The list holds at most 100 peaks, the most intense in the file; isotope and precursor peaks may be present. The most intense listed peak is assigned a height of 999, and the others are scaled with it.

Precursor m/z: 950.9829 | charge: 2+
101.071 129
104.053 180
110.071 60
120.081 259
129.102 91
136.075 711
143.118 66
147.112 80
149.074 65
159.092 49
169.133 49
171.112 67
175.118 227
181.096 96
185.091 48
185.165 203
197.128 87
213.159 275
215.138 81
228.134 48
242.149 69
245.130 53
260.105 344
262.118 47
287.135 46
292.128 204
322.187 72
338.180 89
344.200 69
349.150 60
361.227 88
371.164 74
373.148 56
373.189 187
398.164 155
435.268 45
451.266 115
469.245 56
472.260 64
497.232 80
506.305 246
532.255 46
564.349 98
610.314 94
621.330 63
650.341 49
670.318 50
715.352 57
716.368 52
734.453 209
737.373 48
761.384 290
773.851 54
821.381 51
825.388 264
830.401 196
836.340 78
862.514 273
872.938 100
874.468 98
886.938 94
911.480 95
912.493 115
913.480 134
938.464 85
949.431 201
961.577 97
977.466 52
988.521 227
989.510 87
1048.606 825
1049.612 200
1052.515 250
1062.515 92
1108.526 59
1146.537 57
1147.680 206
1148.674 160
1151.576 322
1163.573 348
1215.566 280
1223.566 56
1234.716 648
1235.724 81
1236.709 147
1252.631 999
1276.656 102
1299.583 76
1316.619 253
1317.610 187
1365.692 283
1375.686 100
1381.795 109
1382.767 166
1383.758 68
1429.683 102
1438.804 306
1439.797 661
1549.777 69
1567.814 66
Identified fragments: 101.07 [imm. Q] | 104.05 [imm. M] | 120.08 [imm. F] | 136.08 [imm. Y] | 175.12 [y(1)] | 185.17 [a(2)] | 213.16 [b(2)] | 322.19 [y(2)] | 344.20 [b(3)] | 373.19 [int LMQ] | 435.27 [y(3)] | 472.26 [b(4)] | 506.31 [y(4)] | 621.33 [y(5)] | 715.35 [y(12)²⁺] | 761.38 [y(7)-CH4SO] | 825.39 [y(7)] | 874.47 [y(8)-CH4SO] | 938.46 [y(8)] | 988.52 [y(9)-CH4SO] | 1052.52 [y(9)] | 1151.58 [y(10)-CH4SO] | 1215.57 [y(10)] | 1252.63 [y(11)-CH4SO] | 1299.58 [y(11)-NH3] | 1316.62 [y(11)] | 1429.68 [y(12)]
Top hit: VLMQITYNLGM(+15.99)DAIFR, 99%
Elemental formula: C85H137N21O24S2
Precursor mass error: -3.9 ppm
Explained intensity: 38%
Backbone bonds with an ion: 13 of 15
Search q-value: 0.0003
Source protein: Laminin subunit alpha-2 (Lama2, Q60675)
Residues: 680-695
Measured neutral mass: 1899.951 Da

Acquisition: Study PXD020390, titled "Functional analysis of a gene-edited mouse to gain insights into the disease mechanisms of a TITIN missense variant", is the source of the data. The sample originates from Mus musculus. The sample: material: heart. Peptides were produced with trypsin as the protease. The mass spectrometer was Q Exactive.